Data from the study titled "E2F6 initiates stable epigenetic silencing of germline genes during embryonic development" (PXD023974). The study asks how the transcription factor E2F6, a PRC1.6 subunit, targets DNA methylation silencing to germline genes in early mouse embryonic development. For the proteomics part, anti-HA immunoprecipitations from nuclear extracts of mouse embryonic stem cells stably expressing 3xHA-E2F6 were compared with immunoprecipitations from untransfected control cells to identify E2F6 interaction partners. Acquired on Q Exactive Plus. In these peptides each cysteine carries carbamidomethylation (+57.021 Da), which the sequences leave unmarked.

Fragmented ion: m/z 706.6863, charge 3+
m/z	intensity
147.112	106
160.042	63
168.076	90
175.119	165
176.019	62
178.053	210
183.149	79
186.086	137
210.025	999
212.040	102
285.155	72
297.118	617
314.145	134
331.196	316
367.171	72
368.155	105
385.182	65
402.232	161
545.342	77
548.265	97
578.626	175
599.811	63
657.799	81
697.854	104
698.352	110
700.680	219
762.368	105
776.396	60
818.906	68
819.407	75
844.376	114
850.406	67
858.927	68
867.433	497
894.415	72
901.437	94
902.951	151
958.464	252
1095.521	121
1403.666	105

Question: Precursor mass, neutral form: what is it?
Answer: 2117.037 Da, obtained as 3 × (m/z − 1.00728).

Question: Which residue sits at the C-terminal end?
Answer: Lysine [K].

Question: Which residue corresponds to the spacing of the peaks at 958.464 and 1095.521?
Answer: Between the peaks lies a gap of 137.057, matching histidine (H), for which the residue mass is 137.059.

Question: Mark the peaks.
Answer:
- 147.11: y1
- 331.20: y3
- 402.23: y4
- 901.44: y8
- 958.46: y9
- 1095.52: y10
- 548.27: y10 2+
- 762.37: y14 2+
- 818.91: y15 2+
- 867.43: y16 2+
- 902.95: y17 2+
- 186.09: b2
- 314.15: b3
- 385.18: b4
- 168.08: b2-H2O
- 297.12: b3-NH3
- 367.17: b4-H2O
- 368.16: b4-NH3
- 700.68: parent-H2O 3+
- 819.41: y15 2+ isotope

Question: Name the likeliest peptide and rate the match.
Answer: QGQAPLNNSLHGPCLEAPSK (99%)